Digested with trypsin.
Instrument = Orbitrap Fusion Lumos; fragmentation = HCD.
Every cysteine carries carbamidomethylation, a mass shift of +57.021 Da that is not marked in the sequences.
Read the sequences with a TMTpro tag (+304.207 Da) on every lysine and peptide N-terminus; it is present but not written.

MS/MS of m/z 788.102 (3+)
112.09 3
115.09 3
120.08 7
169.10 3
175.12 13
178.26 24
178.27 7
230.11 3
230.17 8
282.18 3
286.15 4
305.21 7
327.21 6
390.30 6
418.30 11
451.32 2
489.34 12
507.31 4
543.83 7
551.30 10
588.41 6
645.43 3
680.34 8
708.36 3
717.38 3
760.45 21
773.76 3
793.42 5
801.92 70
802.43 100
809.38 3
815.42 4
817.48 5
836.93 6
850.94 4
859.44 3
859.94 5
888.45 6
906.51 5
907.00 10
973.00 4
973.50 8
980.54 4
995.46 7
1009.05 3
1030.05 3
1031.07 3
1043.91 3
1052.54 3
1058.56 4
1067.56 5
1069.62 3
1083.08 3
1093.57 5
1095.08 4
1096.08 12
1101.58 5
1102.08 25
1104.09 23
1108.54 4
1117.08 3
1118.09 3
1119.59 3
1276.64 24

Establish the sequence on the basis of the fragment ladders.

The precursor m/z of 788.102 at charge 3+ translates to a neutral mass of 2361.284 Da.

Here is the y series, read from the C-terminus and starting from water plus a proton (19.018):
y1 175.12: +156.10 = R
y(n) 551.30: +376.18 = a stretch that the mass alone does not identify
y(n) 680.34: +129.04 = E
y(n) 809.38: +129.04 = E
y(n) 995.46: +186.08 = W
y(n) 1108.54: +113.08 = L/I
y(n) 1276.64: +168.10 = perhaps A + P (order unknown)
From the end of the y ladder to the whole peptide (MH+): 1085.65 = a stretch that the mass alone does not identify

For the b series, read from the N-terminus and start from a proton (1.007):
b1 418.30: +417.29 = L/I with the terminal +304.21
b2 489.34: +71.04 = A
b3 588.41: +99.07 = V
b4 645.43: +57.02 = G
b5 760.45: +115.02 = perhaps D
b6 817.48: +57.03 = G

The complement of y 1276.64 lies 269.18 from b 817.48: perhaps L/I + R (order unknown)

Combined: LAVG<115.02>G<269.18><168.10>LWEE<376.18>R. These steps give only the mass of each gap. I and L are not distinguished.

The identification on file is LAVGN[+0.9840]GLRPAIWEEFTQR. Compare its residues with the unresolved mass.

115.02: N[+0.9840], 115.027 by calculation
269.18: LR, 269.185 by calculation
168.10: PA, 168.090 by calculation
376.18: FTQ, 376.175 by calculation
The whole peptide comes to 2361.277 Da, against 2361.284 measured.

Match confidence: confident
Assigned peaks:
mz,ion
112.09,imm(R-NH3)
120.08,imm(F)
169.10,int. PA
175.12,y1
230.11,int. TQ
282.18,int. PAI
286.15,y2-NH3
305.21,tag ion
327.21,int. GLR
390.30,a1
418.30,b1
489.34,b2
543.83,b8++
551.30,y4
588.41,b3
645.43,b4
680.34,y5
708.36,y11-NH3++
760.45,b5
793.42,y13-NH3++
801.92,y13++
802.43,y13++ isotope
809.38,y6
817.48,b6
859.44,y14++
859.94,y14++ isotope
906.51,b14++
907.00,b14++ isotope
973.00,y17++
973.50,y17++ isotope
995.46,y7
1108.54,y8
1276.64,y10